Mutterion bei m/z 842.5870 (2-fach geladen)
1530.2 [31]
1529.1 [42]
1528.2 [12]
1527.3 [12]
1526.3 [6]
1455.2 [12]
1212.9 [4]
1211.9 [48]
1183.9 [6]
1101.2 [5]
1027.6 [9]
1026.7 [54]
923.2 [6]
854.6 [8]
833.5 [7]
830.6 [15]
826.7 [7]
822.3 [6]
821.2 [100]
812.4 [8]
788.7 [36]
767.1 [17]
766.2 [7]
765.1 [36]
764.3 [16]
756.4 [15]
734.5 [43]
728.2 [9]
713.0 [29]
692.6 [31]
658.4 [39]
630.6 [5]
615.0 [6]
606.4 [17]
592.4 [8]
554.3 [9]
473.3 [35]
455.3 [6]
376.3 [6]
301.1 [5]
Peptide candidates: {"(+229.16)-AK(+229.16)PVK(+229.16)PK(+229.16)": 0.99}
Modifications: a TMT 6/10/11-plex tag on the N-terminus, a TMT 6/10/11-plex tag on K2, a TMT 6/10/11-plex tag on K5 and a TMT 6/10/11-plex tag on K7 | Chemical formula: C68[13C]16H146N14[15N]4O16 | Precursor error: +0.7 ppm | Share of listed intensity explained: 39% | Bonds covered: 5 of 6 | Protein's organism: Homo sapiens | Observed mass: 1683.159 Da | Order not fixed by the main ion series: P3-V4
Assigned peaks: 301.1 = b1; 376.3 = y1; 455.3 = y2-H2O; 473.3 = y2; 606.4 = b5++; 630.6 = a2; 658.4 = b2; 692.6 = y6++; 812.4 = y3-H2O; 830.6 = y3; 833.5 = precursor-H2O++; 854.6 = b4; 1026.7 = y5; 1027.6 = y5 isotope; 1183.9 = a5; 1211.9 = b5; 1212.9 = b5 isotope

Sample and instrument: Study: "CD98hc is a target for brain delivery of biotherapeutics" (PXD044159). Organism of origin: Homo sapiens. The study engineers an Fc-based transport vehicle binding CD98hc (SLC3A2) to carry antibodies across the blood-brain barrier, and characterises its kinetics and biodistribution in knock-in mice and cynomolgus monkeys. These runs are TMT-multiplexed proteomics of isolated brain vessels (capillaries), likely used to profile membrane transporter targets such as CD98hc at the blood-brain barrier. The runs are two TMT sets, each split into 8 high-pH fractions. Proteolysis: trypsin. Measured on Orbitrap Fusion (CID). Expect fragment mass errors of up to 0.5 m/z.